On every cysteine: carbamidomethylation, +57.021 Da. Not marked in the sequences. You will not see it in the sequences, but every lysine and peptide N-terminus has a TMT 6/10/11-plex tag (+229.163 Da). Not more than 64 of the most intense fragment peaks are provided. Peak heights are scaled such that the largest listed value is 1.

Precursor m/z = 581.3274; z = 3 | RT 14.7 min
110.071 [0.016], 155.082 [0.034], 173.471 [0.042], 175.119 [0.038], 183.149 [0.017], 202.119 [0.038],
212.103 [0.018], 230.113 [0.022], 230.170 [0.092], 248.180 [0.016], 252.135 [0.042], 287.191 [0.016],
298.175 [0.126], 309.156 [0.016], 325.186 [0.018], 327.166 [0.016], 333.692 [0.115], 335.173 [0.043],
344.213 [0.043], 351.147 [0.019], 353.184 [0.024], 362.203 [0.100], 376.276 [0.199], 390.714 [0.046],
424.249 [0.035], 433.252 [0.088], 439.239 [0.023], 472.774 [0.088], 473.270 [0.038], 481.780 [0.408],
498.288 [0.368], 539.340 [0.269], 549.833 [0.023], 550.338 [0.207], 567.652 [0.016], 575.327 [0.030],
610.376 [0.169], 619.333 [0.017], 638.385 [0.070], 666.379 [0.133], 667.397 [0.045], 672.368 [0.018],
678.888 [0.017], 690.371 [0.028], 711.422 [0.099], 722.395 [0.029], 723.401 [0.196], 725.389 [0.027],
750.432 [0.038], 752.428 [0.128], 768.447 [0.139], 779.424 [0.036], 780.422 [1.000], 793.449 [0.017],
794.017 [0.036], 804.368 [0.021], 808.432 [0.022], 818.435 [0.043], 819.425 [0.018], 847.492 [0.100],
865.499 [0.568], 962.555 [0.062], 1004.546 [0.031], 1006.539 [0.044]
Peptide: GGPGPAGGPPGTAYK, 99%
Modified residues: only the fixed ones
Elemental formula: C73[13C]8H126N18[15N]2O22
Mass error: +2.2 ppm
Share of listed intensity explained: 77%
Backbone bonds with an ion: 12 of 14
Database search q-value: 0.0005
Order taken from the database: P3-G4, P5-A6
Peak labels: 780.422 -> b8, 865.499 -> y6, 481.780 -> y7(2+), 498.288 -> b4, 539.340 -> y2, 376.276 -> y1, 723.401 -> b7, 610.376 -> y3, 768.447 -> y5, 666.379 -> b6, 752.428 -> a8, 847.492 -> y6-18, 711.422 -> y4, 230.170 -> cleaved tag, 472.774 -> y7-18(2+), 433.252 -> y6(2+), 638.385 -> a6, 962.555 -> y7, 344.213 -> b2, 252.135 -> PGP internal, 473.270 -> y7-17(2+), 750.432 -> y5-18, 424.249 -> y6-18(2+), 155.082 -> GP internal, 575.327 -> prec-18(3+), 353.184 -> PPGT internal, 230.113 -> GTA internal, 212.103 -> GPG internal, 287.191 -> b1, 309.156 -> GPGP internal, 327.166 -> PGTA internal

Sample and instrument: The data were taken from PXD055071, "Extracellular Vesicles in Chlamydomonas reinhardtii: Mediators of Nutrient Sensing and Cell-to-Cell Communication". The material is from Chlamydomonas reinhardtii. Recorded for this sample: material: extracellular vesicles from culture medium. Digestion of the proteins employed trypsin. Acquisition details: instrument Orbitrap Fusion, fragmentation HCD.